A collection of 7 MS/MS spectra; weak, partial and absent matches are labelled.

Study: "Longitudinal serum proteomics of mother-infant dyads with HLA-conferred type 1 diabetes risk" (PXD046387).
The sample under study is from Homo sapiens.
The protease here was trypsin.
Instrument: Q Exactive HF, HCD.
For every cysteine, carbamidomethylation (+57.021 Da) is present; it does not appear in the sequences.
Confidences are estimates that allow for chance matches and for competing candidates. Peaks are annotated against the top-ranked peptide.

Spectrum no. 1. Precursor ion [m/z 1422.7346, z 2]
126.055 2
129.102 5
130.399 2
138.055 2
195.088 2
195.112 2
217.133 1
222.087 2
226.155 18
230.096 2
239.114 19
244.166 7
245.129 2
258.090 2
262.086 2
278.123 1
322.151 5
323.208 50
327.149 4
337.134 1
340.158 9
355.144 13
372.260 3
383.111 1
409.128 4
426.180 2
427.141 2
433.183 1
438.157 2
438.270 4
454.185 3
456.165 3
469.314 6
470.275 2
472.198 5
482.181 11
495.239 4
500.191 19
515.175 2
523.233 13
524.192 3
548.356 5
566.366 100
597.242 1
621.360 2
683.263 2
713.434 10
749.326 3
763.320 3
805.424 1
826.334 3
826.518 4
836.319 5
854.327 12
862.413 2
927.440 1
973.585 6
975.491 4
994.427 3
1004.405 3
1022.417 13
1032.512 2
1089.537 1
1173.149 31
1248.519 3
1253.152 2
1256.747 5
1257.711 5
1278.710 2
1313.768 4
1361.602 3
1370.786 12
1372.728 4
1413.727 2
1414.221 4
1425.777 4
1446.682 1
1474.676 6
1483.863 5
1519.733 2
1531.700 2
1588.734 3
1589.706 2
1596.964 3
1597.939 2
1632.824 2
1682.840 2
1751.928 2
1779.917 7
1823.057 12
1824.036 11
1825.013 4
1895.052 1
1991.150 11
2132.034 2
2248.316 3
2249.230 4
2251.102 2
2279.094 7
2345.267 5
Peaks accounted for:
y1-H2O: 129.102
internal-PP: 195.112
internal-FP-CO: 217.133
y2-H2O: 226.155
internal-CP-CO: 230.096
b2: 239.114
y2: 244.166
internal-FP: 245.129
internal-CP: 258.090
internal-TC: 262.086
b3-H2O: 322.151
internal-PPK: 323.208
b3: 340.158
internal-CPP: 355.144
y3: 372.260
internal-PCPA: 426.180
y4: 469.314
internal-FPPK: 470.275
a4: 472.198
b4-H2O: 482.181
b4: 500.191
internal-CPPC: 515.175
internal-PPCPA: 523.233
y5: 566.366
b5: 597.242
internal-PAPELL: 621.360
y6: 713.434
a7: 826.334
y7: 826.518
b7-H2O: 836.319
b7: 854.327
b18-H2O(2+): 927.440
y8: 973.585
a9: 994.427
b9-H2O: 1004.405
b9: 1022.417
y22(2+): 1173.149
b11: 1248.519
y23(2+): 1253.152
y11: 1256.747
y12: 1313.768
b12: 1361.602
y13: 1370.786
parent-H2O(2+): 1413.727
parent-NH3(2+): 1414.221
a13: 1446.682
b13: 1474.676
y14: 1483.863
b14: 1531.700
b15: 1588.734
y15: 1596.964
y17: 1823.057
y19: 1991.150
b20: 2132.034
a21: 2251.102
b21: 2279.094
y22: 2345.267
Leading candidate: THTCPPCPAPELLGGPSVFLFPPKPK (almost certain, 99%)
Error: +1.5 ppm

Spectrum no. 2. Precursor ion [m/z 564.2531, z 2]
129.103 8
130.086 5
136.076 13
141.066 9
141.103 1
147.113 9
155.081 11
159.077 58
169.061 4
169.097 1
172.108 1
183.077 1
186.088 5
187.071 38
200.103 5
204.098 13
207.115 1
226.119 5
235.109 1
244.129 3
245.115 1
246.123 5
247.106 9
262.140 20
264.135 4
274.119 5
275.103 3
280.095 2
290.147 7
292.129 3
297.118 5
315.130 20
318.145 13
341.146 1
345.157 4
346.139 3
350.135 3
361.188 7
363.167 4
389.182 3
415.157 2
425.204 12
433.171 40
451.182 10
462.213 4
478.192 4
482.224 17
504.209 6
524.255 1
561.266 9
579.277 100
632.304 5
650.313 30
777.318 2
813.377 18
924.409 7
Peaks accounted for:
y1-H2O: 129.103
y1-NH3: 130.086
imm Y: 136.076
internal-AP-CO: 141.103
y1: 147.113
internal-PG: 155.081
a2: 159.077
b2-H2O: 169.061
internal-AP: 169.097
internal-AQ-CO: 172.108
b2: 187.071
internal-AQ: 200.103
internal-YA-CO: 207.115
internal-APG: 226.119
internal-YA: 235.109
y2-H2O: 244.129
y2-NH3: 245.115
y2: 262.140
internal-QY-CO: 264.135
internal-QY: 292.129
b3-H2O: 297.118
b3: 315.130
internal-PGY: 318.145
internal-AQY: 363.167
internal-YAPG: 389.182
y3: 425.204
internal-PGYD: 433.171
y8-H2O(2+): 462.213
b4: 478.192
y4: 482.224
y5-H2O: 561.266
y5: 579.277
y6-H2O: 632.304
y6: 650.313
y7: 813.377
y8-NH3: 924.409
Leading candidate: DAQYAPGYDK (almost certain, 99%)
Error: -1.3 ppm | Protein: Complement factor B (CFB, P00751)

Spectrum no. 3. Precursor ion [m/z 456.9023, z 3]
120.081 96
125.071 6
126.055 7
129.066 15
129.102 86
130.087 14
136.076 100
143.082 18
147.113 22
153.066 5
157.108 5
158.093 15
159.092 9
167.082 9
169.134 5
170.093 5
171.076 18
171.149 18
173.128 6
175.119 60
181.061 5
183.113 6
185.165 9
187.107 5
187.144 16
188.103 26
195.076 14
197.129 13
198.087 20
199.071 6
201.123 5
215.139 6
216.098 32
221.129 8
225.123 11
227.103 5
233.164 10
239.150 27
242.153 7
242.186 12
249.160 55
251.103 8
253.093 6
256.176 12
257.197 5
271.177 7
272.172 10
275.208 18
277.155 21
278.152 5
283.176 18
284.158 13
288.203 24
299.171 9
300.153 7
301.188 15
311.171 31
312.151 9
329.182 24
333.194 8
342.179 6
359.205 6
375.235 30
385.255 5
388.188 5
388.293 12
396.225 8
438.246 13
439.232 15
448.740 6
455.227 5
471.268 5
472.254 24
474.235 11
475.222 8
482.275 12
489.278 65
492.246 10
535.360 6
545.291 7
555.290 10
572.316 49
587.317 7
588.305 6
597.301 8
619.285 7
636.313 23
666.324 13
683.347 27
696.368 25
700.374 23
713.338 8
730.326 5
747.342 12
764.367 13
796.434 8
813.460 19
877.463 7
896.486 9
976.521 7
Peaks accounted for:
imm Y: 136.076
y1-H2O: 157.108
y1-NH3: 158.093
y1: 175.119
a2: 188.103
b2-H2O: 198.087
b2-NH3: 199.071
b2: 216.098
y2-NH3: 271.177
y2: 288.203
a3: 301.188
b3-H2O: 311.171
b3: 329.182
y3: 375.235
y7(2+): 439.232
y4-H2O: 471.268
y4-NH3: 472.254
b4-H2O: 474.235
b4-NH3: 475.222
y4: 489.278
b4: 492.246
y5-CH4SO: 572.316
b5-H2O: 587.317
b5-NH3: 588.305
y5-NH3: 619.285
y5: 636.313
y6-CH4SO: 700.374
y6-NH3: 747.342
y6: 764.367
y7-CH4SO: 813.460
y7: 877.463
y8-CH4SO: 976.521
Leading candidate: NTLYLQM[Oxidation]NSLR (almost certain, 99%)
Error: -1.2 ppm

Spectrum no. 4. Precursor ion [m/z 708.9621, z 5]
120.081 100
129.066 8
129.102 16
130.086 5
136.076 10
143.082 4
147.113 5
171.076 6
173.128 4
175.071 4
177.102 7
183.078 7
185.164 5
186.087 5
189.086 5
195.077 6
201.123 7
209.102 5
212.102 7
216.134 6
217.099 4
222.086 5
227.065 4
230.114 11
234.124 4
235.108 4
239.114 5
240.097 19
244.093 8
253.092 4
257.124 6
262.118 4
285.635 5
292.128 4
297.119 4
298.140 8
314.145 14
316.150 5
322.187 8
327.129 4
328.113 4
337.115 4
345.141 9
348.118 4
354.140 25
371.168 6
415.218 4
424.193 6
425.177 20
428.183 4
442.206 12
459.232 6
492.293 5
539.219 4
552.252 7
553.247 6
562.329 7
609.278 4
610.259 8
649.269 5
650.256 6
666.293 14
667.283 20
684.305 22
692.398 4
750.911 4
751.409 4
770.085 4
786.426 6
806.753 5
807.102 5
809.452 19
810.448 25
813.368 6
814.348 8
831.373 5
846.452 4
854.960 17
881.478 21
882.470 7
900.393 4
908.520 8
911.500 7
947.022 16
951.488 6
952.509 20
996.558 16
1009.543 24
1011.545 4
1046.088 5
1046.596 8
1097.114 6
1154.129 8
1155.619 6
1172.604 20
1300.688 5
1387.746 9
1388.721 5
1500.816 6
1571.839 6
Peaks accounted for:
imm F: 120.081
internal-GA: 129.066
y1-H2O: 129.102
y1-NH3: 130.086
imm Y: 136.076
internal-AA: 143.082
y1: 147.113
internal-ST-H2O: 171.076
internal-TV-CO: 173.128
internal-SS: 175.071
internal-NA: 186.087
internal-ST: 189.086
internal-TV: 201.123
internal-HA: 209.102
internal-TQ-H2O: 212.102
internal-SK: 216.134
internal-FS-H2O: 217.099
internal-TQ: 230.114
internal-FS: 235.108
b2-H2O: 239.114
b2-NH3: 240.097
internal-QD: 244.093
b2: 257.124
internal-GGF: 262.118
internal-GFS: 292.128
internal-DTV-H2O: 298.140
internal-QNA: 314.145
internal-DTV: 316.150
internal-ALH: 322.187
internal-TQD-H2O: 327.129
internal-TQD: 345.141
b3-NH3: 354.140
b3: 371.168
internal-DTVV: 415.218
b4-H2O: 424.193
b4-NH3: 425.177
b4: 442.206
b5-H2O: 552.252
y5: 562.329
b6-H2O: 609.278
b6-NH3: 610.259
b7-H2O: 666.293
b7-NH3: 667.283
b7: 684.305
y14(2+): 750.911
y14(2+) iso1: 751.409
y15(2+): 786.426
y7: 810.448
b8-H2O: 813.368
b8-NH3: 814.348
b8: 831.373
y16-NH3(2+): 846.452
y16(2+): 854.960
y8: 881.478
b9-H2O: 900.393
y17(2+): 911.500
y18(2+): 947.022
y9: 952.509
y19(2+): 996.558
y10: 1009.543
y20(2+): 1046.088
y20(2+) iso1: 1046.596
y22(2+): 1154.129
y11: 1172.604
y12: 1300.688
y13: 1387.746
y14: 1500.816
y15: 1571.839
Leading candidate: QQNAQGGFSSTQDTVVALHALSKYGAATFTRTGK (almost certain, 99%)
Error: -0.4 ppm | Protein: Alpha-2-macroglobulin (A2M, P01023)

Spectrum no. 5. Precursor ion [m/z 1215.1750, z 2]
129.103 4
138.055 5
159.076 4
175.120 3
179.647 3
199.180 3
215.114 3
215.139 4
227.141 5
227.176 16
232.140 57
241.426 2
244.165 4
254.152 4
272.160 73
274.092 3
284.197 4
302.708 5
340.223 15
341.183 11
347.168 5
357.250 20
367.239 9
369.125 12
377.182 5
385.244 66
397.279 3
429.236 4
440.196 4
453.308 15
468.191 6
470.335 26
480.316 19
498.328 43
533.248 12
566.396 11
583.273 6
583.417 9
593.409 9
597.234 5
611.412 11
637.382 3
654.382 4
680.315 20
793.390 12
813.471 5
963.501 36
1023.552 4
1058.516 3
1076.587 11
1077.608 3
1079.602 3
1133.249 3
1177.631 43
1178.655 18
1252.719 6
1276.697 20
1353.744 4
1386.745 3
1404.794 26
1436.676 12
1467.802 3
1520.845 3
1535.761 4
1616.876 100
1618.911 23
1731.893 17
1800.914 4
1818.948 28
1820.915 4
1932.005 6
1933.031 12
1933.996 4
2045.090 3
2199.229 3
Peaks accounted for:
b2: 159.076
y1: 175.120
internal-LL-CO: 199.180
y2-NH3: 215.114
internal-TI: 215.139
internal-LL: 227.176
y2: 232.140
a3: 244.165
b3-H2O: 254.152
b3: 272.160
internal-GLL: 284.197
internal-PDK: 341.183
y3: 347.168
a4: 357.250
b4-H2O: 367.239
b4: 385.244
internal-GLLL: 397.279
internal-LLSD: 429.236
a5: 470.335
b5-H2O: 480.316
b5: 498.328
y4: 533.248
a6: 583.417
b6-H2O: 593.409
b6: 611.412
internal-PDKVTI: 654.382
y5: 680.315
y6: 793.390
b8: 813.471
y8: 963.501
y9: 1076.587
y19(2+): 1079.602
y10: 1177.631
b12: 1252.719
y11: 1276.697
b13: 1353.744
y12: 1404.794
y14: 1616.876
b16-H2O: 1618.911
y15: 1731.893
y16-H2O: 1800.914
y16: 1818.948
y17: 1932.005
y18: 2045.090
Leading candidate: TGLLLLSDPDKVTIGLLFWDGR (almost certain, 99%)
Error: -0.5 ppm | Protein: Inter-alpha-trypsin inhibitor heavy chain H4 (ITIH4, Q14624)

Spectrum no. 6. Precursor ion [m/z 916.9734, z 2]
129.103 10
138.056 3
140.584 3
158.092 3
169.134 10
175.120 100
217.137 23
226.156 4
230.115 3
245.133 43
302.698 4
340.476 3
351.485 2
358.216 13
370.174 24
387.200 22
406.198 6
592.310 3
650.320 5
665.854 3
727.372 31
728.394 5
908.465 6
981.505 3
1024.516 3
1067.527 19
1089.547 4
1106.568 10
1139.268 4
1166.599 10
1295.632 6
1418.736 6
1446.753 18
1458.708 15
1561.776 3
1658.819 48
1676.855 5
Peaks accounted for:
y1-NH3: 158.092
y1: 175.120
a2: 217.137
b2: 245.133
b3: 358.216
y3-NH3: 370.174
y3: 387.200
internal-IYE: 406.198
y11(2+): 592.310
b5: 650.320
y7: 727.372
parent-NH3(2+): 908.465
y10-NH3: 1067.527
b9-NH3: 1089.547
b9: 1106.568
y11-NH3: 1166.599
y12-NH3: 1295.632
b13: 1446.753
y13-NH3: 1458.708
b15: 1658.819
Leading candidate: LMIYEVSNRPSGVPDR (highly likely, 90%)
Error: +3.9 ppm | Protein: Immunoglobulin lambda variable 2-18 (IGLV2-18, A0A075B6J9)

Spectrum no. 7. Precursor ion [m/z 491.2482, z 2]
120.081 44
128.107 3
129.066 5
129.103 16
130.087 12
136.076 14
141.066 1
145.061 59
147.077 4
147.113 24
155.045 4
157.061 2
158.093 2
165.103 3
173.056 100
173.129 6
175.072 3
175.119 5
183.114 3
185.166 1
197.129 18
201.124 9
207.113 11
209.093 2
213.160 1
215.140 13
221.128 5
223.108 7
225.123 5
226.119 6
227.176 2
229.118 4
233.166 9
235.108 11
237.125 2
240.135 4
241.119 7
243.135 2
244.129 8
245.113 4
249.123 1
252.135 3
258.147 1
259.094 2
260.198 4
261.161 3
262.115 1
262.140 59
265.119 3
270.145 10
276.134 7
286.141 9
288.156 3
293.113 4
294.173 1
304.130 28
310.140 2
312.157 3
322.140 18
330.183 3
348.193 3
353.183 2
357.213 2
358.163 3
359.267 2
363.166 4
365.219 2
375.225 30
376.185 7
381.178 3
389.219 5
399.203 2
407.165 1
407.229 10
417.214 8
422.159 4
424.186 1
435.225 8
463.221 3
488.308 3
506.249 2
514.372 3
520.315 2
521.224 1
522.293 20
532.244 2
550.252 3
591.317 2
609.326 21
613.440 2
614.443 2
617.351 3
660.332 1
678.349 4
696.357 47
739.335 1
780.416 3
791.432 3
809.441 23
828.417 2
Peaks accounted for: nothing assigned
Leading candidate: no reliable match